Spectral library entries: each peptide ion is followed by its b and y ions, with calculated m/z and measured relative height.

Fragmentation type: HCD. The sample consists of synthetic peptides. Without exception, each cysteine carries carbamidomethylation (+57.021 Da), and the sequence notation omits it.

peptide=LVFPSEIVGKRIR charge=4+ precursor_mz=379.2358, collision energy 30
175.119 80 y(1)
213.160 200 b(2)
281.196 10 y(7)+++
286.703 10 y(4)++
288.203 20 y(2)
315.214 200 y(5)++
360.228 60 b(3)
364.748 490 y(6)++
385.572 669 y(10)+++
421.290 490 y(7)++
434.594 40 y(11)+++
457.281 10 b(4)
485.811 300 y(8)++
529.327 999 y(9)++
572.399 10 y(4)
577.854 819 y(10)++
629.421 50 y(5)
651.388 30 y(11)++
728.489 30 y(6)

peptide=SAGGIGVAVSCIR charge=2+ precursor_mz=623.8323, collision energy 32
159.076 90 b(2)
175.119 100 y(1)
216.098 40 b(3)
273.119 380 b(4)
288.203 20 y(2)
386.203 90 b(5)
443.225 40 b(6)
448.234 50 y(3)
535.266 230 y(4)
542.293 50 b(7)
613.330 20 b(8)
634.334 250 y(5)
705.371 669 y(6)
804.440 180 y(7)
861.461 999 y(8)
974.545 70 y(9)
1031.567 30 y(10)
1088.588 90 y(11)

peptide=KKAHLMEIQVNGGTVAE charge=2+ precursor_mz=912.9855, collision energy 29
148.060 270 y(1)
219.098 270 y(2)
318.166 125 y(3)
328.234 94 b(3)
465.293 166 b(4)
540.305 187 b(9)++
578.377 156 b(5)
589.839 229 b(10)++
646.861 260 b(11)++
647.299 83 y(7)
675.372 208 b(12)++
703.882 312 b(13)++
754.406 999 b(14)++
803.940 791 b(15)++
838.460 333 b(7)
839.459 968 b(16)++
951.544 458 b(8)
1079.603 354 b(9)
1178.671 406 b(10)
1292.714 135 b(11)
1406.757 94 b(13)

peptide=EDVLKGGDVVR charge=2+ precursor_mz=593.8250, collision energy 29
175.119 120 y(1)
245.077 300 b(2)
344.145 460 b(3)
365.714 180 y(7)++
373.256 110 y(3)
422.256 130 y(8)++
457.229 60 b(4)
471.790 230 y(9)++
529.304 90 y(10)++
545.304 80 y(5)
585.324 310 b(5)
602.326 999 y(6)
730.421 549 y(7)
814.394 30 b(8)
843.505 240 y(8)
913.463 10 b(9)
942.573 20 y(9)
1012.531 20 b(10)

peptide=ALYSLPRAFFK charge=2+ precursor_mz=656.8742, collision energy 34
147.113 190 y(1)
185.128 370 b(2)
294.181 130 y(2)
348.192 120 b(3)
383.224 40 y(6)++
435.224 90 b(4)
439.766 40 y(7)++
441.250 20 y(3)
483.282 70 y(8)++
512.287 30 y(4)
548.308 10 b(5)
564.814 539 y(9)++
621.356 120 y(10)++
668.388 30 y(5)
765.441 979 y(6)
801.462 20 b(7)
872.499 30 b(8)
878.525 270 y(7)
965.557 999 y(8)
1019.567 160 b(9)
1128.620 979 y(9)
1166.636 100 b(10)
1241.704 30 y(10)

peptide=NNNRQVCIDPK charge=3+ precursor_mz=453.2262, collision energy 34
147.113 180 y(1)
229.093 40 b(2)
244.166 999 y(2)
250.122 10 b(4)++
359.193 40 y(3)
472.277 20 y(4)
499.237 60 b(4)
622.314 30 y(10)++
627.296 90 b(5)
632.307 70 y(5)
726.364 70 b(6)
886.395 110 b(7)

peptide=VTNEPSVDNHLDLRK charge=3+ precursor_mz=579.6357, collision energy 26
201.123 170 b(2)
315.166 40 b(3)
416.298 70 y(3)
444.209 80 b(4)
448.259 20 y(7)++
505.773 20 y(8)++
531.325 20 y(4)
555.307 20 y(9)++
598.823 50 y(10)++
644.409 10 y(5)
647.349 999 y(11)++
711.870 120 y(12)++
768.892 539 y(13)++
819.416 220 y(14)++
895.511 20 y(7)
1010.538 10 y(8)
1293.691 10 y(11)

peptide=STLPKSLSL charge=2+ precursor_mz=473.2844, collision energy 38
132.102 470 y(1)
189.087 519 b(2)
219.134 500 y(2)
322.703 150 y(6)++
332.218 30 y(3)
379.245 10 y(7)++
399.224 20 b(4)
419.250 40 y(4)
547.345 240 y(5)
614.351 80 b(6)
644.398 999 y(6)
727.435 20 b(7)
757.482 100 y(7)

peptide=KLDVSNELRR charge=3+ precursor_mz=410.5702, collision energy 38
175.119 719 y(1)
222.656 220 y(3)++
242.186 60 b(2)
287.177 20 y(4)++
331.220 40 y(2)
344.198 80 y(5)++
357.213 40 b(3)
387.714 280 y(6)++
437.249 999 y(7)++
444.304 120 y(3)
494.762 559 y(8)++
551.304 360 y(9)++
573.347 20 y(4)
687.390 40 y(5)
774.422 180 y(6)
873.490 20 y(7)
988.517 40 y(8)

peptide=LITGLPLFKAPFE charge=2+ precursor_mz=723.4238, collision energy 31
148.060 50 y(1)
227.175 420 b(2)
295.129 80 y(2)
328.223 110 b(3)
385.245 999 b(4)
392.182 340 y(3)
463.219 170 y(4)
474.763 410 y(8)++
498.329 180 b(5)
531.305 30 y(9)++
591.314 200 y(5)
595.381 20 b(6)
738.382 170 y(6)
851.466 50 y(7)
948.519 939 y(8)
1054.666 70 b(10)
1061.603 30 y(9)
1118.625 50 y(10)
1219.672 120 y(11)

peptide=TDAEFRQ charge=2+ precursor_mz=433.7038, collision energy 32
147.076 50 y(1)
217.082 509 b(2)
288.119 70 b(3)
303.178 100 y(2)
450.246 569 y(3)
579.289 360 y(4)
650.326 999 y(5)
765.353 450 y(6)

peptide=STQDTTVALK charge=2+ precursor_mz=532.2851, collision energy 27
147.113 170 y(1)
189.087 450 b(2)
260.197 110 y(2)
316.703 10 y(6)++
317.146 40 b(3)
331.234 270 y(3)
430.302 110 y(4)
432.173 60 b(4)
438.245 420 y(8)++
488.769 180 y(9)++
531.350 160 y(5)
533.220 20 b(5)
632.398 290 y(6)
747.425 939 y(7)
804.373 20 b(8)
875.483 999 y(8)
976.531 10 y(9)

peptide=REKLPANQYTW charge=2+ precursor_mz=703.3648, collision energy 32
205.097 579 y(1)
286.151 130 b(2)
306.145 999 y(2)
348.214 90 b(6)++
405.235 100 b(7)++
414.246 370 b(3)
469.208 40 y(3)
469.264 400 b(8)++
527.330 989 b(4)
550.796 509 b(9)++
597.267 30 y(4)
601.320 330 b(10)++
624.383 70 b(5)
695.420 320 b(6)
809.463 519 b(7)
879.400 210 y(7)
937.521 609 b(8)
992.484 30 y(8)
1100.585 579 b(9)
1201.632 120 b(10)